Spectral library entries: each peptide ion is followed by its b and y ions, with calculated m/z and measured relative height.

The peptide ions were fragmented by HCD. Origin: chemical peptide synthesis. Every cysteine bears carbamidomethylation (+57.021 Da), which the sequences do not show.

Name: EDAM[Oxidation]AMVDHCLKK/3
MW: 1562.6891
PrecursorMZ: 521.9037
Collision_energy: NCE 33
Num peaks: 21
147.113 45 y1
245.077 11 b2
274.665 2 y4(2+)
275.208 12 y2
316.114 2 b3
343.194 28 y5(2+)
388.292 5 y3
400.708 11 y6(2+)
450.242 30 y7(2+)
515.762 42 y8(2+)
548.323 19 y4
551.281 100 y9(2+)
624.799 26 y10(2+)
660.317 19 y11(2+)
685.381 23 y5
709.299 3 b12(2+)
717.831 7 y12(2+)
800.408 26 y6
899.477 24 y7
1030.517 8 y8
1101.554 6 y9

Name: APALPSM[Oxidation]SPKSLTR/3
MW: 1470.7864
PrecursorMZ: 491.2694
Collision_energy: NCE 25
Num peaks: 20
169.097 14 b2
175.119 1 y1
240.134 12 b3
351.219 1 y6(2+)
353.218 8 b4
394.735 1 y7(2+)
468.253 11 y8(2+)
476.283 1 y4
511.769 3 y9(2+)
542.279 1 b11(2+)
560.295 100 y10(2+)
604.378 1 y5
616.837 19 y11(2+)
652.356 30 y12(2+)
700.882 5 y13(2+)
701.430 1 y6
788.462 1 y7
935.498 1 y8
1022.530 1 y9
1119.583 1 y10

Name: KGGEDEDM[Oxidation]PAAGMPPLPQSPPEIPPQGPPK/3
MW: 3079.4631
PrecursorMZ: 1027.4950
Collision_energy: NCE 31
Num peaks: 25
147.113 4 y1
244.166 6 y2
341.218 9 y3
398.240 10 y4
487.215 5 b5
530.295 7 y10(2+)
559.227 4 b11(2+)
578.822 49 y11(2+)
587.738 7 b12(2+)
622.338 5 y12(2+)
623.351 9 y6
720.404 100 y7
734.893 16 y14(2+)
833.488 10 y8
878.320 7 b8
888.488 59 y17(2+)
1011.451 14 b20(2+)
1059.583 21 y10
1156.636 43 y11
1174.468 6 b12
1243.668 15 y12
1305.509 40 b13
1468.779 21 y14
1612.698 11 b16
1678.916 4 y16

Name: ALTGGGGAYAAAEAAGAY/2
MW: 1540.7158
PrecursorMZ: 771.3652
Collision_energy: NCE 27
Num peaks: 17
182.081 100 y1
185.128 20 b2
253.118 34 y2
286.176 17 b3
310.140 19 y3
381.177 21 y4
452.214 11 y5
514.262 8 b7
585.299 21 b8
652.294 10 y7
748.362 19 b9
819.400 27 b10
890.437 35 b11
961.474 34 b12
1090.516 44 b13
1161.553 22 b14
1232.591 11 b15

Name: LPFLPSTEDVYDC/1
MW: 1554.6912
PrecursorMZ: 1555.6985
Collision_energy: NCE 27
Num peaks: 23
179.048 1 y1
211.144 5 b2
294.075 2 y2
358.213 32 b3
457.139 5 y3
471.297 20 b4
556.207 1 y4
568.349 5 b5
655.381 9 b6
671.234 2 y5
756.429 6 b7
800.277 1 y6
885.472 13 b8
901.324 2 y7
988.356 1 y8
1000.499 30 b9
1085.409 100 y9
1099.567 38 b10
1198.493 19 y10
1262.630 14 b11
1345.562 2 y11
1377.657 21 b12
1442.614 9 y12

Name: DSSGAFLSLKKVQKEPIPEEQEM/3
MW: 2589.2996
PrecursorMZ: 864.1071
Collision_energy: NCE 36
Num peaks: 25
150.058 100 y1
203.066 41 b2
279.101 17 y2
290.098 2 b3
347.120 19 b4
407.159 12 y3
418.157 57 b5
536.202 3 y4
565.225 28 b6
678.309 10 b7
679.319 4 y11(2+)
745.422 6 b14(2+)
762.297 48 y6
765.341 5 b8
809.944 9 b15(2+)
858.470 10 b16(2+)
915.012 32 b17(2+)
972.434 3 y8
1013.548 3 y17(2+)
1028.060 7 b19(2+)
1092.581 9 b20(2+)
1134.615 5 b11
1156.610 4 b21(2+)
1194.628 4 y21(2+)
1233.684 4 b12

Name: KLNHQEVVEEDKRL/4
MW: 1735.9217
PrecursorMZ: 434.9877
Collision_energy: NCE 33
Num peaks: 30
132.102 41 y1
208.653 17 y3(2+)
242.186 4 b2
247.148 25 b4(2+)
266.166 70 y4(2+)
288.203 28 y2
311.177 10 b5(2+)
330.687 10 y5(2+)
356.229 7 b3
375.698 34 b6(2+)
395.209 26 y6(2+)
415.554 3 y10(3+)
416.298 100 y3
425.233 59 b7(2+)
444.743 43 y7(2+)
461.241 22 y11(3+)
474.767 12 b8(2+)
493.288 21 b4
499.255 29 y12(3+)
531.325 47 y4
539.288 5 b9(2+)
558.798 21 y9(2+)
622.828 11 y10(2+)
660.367 50 y5
691.357 9 y11(2+)
750.389 8 b6
789.410 62 y6
849.458 7 b7
888.479 23 y7
987.547 3 y8

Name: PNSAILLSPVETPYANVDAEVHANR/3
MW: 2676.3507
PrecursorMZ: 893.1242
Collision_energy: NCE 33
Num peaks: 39
175.119 13 y1
212.103 43 b2
249.133 5 y4(2+)
289.162 11 y2
298.667 3 y5(2+)
299.135 49 b3
360.199 27 y3
370.172 89 b4
398.707 4 y7(2+)
456.220 2 y8(2+)
483.256 75 b5
497.258 50 y4
505.754 5 y9(2+)
562.776 3 y10(2+)
596.326 82 y5
596.340 82 b6
598.294 9 y11(2+)
679.826 5 y12(2+)
709.424 28 b7
725.369 17 y6
728.352 42 y13(2+)
778.876 15 y14(2+)
796.406 60 y7
843.398 3 y15(2+)
911.433 79 y8
941.458 21 y17(2+)
984.974 10 y18(2+)
992.578 4 b10
1010.501 26 y9
1041.516 2 y19(2+)
1121.620 4 b11
1124.544 39 y10
1195.581 31 y11
1222.668 6 b12
1358.645 15 y12
1455.698 100 y13
1556.745 15 y14
1685.788 7 y15
1881.909 3 y17